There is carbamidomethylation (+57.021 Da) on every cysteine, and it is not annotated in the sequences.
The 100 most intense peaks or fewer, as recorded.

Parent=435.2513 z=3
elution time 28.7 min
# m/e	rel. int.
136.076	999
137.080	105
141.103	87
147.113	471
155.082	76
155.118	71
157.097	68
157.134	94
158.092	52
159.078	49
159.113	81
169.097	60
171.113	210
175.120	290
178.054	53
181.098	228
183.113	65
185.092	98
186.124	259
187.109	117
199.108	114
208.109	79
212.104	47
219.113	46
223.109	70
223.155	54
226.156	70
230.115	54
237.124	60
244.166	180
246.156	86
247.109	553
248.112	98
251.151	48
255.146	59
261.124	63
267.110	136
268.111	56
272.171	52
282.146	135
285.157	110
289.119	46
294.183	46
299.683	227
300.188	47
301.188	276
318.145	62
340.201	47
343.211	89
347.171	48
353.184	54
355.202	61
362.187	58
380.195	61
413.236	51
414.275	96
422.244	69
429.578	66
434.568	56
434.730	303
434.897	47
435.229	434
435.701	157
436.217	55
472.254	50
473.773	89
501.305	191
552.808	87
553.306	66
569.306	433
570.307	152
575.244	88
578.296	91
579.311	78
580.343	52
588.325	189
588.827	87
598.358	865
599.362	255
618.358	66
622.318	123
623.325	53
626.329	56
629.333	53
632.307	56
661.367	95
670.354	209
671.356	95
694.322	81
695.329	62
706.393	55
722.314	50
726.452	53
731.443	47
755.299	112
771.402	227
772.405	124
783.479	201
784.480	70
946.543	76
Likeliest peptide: KAGTYGKPSIGPK 99%
Monoisotopic mass: 1302.7296 Da | Precursor mass error: +1.9 ppm | Matched intensity: 46% | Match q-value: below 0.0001 | Protein: Transgelin (732906, Q1HQ70) | Protein positions: 132-144 | Order not fixed by the main ion series: G3-T4
Fragment annotation: 147.113 y1; 244.166 y2; 301.188 y3; 414.275 y4; 501.305 y5; 598.358 y6; 299.683 y6^2; 726.452 y7; 783.479 y8; 946.543 y9; 473.773 y9^2; 552.808 y11^2; 588.325 y12^2; 578.296 b6; 706.393 b7; 226.156 y2-H2O; 580.343 y6-H2O; 183.113 b2-NH3; 340.201 b4-H2O; 429.578 prec-NH3^3; 155.082 GP internal; 157.097 PS-CO internal; 159.078 GT internal; 171.113 IG internal; 185.092 PS internal; 186.124 GK internal; 212.104 AGT-H2O internal; 230.115 AGT internal; 355.202 PSIG internal; 136.076 immonium Y; 137.080 immonium Y isotope; 553.306 y11^2 isotope; 588.827 y12^2 isotope; 599.362 y6 isotope; 784.480 y8 isotope

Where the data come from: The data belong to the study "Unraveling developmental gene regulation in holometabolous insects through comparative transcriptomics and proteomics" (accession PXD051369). Biological source: Bombyx mori. Recorded for this sample: material: whole animal; time: pupa, day 3 post-pupation; stage: pupa. Digestion of the proteins employed trypsin. Fragmentation was carried out by HCD, with Orbitrap Exploris 480 as the instrument.